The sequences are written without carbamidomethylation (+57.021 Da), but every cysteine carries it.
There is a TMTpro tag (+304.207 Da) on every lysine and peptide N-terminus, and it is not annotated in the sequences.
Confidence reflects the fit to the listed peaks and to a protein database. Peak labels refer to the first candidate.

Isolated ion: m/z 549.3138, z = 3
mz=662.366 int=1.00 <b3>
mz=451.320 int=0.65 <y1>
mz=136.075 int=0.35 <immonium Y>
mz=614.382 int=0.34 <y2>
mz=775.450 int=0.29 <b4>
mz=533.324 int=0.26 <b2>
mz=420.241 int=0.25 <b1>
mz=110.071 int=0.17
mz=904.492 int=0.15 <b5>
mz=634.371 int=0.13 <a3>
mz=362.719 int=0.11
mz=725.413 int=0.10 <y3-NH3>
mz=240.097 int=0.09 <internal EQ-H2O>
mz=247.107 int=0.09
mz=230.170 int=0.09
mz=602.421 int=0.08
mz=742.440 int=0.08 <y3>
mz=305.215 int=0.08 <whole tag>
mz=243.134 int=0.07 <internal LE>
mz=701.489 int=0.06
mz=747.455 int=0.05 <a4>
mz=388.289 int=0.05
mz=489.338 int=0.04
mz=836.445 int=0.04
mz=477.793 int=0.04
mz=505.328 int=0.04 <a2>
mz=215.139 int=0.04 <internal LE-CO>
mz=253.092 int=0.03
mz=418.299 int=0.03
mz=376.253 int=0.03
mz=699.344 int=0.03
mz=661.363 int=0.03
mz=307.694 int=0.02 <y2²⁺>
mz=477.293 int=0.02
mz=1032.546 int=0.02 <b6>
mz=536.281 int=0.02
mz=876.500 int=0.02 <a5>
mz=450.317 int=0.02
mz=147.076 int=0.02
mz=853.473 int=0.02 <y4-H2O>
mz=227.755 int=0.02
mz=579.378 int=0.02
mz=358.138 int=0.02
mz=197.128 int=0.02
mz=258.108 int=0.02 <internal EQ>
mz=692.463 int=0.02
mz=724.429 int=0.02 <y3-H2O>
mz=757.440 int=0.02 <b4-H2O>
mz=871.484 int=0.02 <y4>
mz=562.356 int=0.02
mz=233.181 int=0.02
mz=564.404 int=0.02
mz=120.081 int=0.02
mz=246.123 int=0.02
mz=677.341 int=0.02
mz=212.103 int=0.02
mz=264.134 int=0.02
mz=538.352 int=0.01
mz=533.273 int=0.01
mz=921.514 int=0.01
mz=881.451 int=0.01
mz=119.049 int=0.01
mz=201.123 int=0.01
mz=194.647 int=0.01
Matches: {"DLELEQYK": "secure"}
Formula: C62[13C]14H122N12[15N]4O23 | Calculated mass: 1644.9220 Da | Error: -1.5 ppm | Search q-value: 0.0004 | Protein: Cytoplasmic dynein 2 light intermediate chain 1 (DYNC2LI1, Q8TCX1) | Protein positions: 330-337 | Protein's organism: Homo sapiens | Neutral mass: 1644.920 Da

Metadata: organism=Homo sapiens. Conditions of this sample: material: cells. The peptides result from digestion with trypsin. Which fragmentation method? HCD.